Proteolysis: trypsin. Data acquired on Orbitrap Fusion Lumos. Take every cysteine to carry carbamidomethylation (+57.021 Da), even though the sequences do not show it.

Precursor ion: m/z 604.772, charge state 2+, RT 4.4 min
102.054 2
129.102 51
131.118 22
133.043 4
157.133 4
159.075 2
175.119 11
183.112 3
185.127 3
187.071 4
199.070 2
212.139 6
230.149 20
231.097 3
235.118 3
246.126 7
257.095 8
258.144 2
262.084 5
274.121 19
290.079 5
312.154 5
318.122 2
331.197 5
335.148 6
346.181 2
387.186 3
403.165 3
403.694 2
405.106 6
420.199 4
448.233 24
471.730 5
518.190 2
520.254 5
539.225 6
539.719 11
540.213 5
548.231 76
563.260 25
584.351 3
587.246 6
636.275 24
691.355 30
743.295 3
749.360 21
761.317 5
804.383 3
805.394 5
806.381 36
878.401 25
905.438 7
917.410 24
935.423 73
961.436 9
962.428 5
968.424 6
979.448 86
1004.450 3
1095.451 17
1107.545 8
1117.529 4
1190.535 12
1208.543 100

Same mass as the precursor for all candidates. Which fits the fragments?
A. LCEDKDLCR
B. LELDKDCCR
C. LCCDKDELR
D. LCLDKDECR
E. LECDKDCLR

Answer: A

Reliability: very high
Annotation: 102.054 is immonium E, 133.043 is immonium C(cam), 175.119 is y1, 246.126 is a2, 262.084 is CE-28 internal, 274.121 is b2, 290.079 is CE internal, 318.122 is y2-17, 335.148 is y2, 346.181 is y5^2, 403.165 is b3, 403.694 is y6^2, 405.106 is CED internal, 448.233 is y3, 518.190 is b4, 539.225 is y8-18^2, 539.719 is y8-17^2, 548.231 is y8^2, 563.260 is y4, 691.355 is y5, 743.295 is b6-18, 761.317 is b6, 806.381 is y6, 917.410 is y7-18, 935.423 is y7, 1095.451 is y8, 1208.543 is prec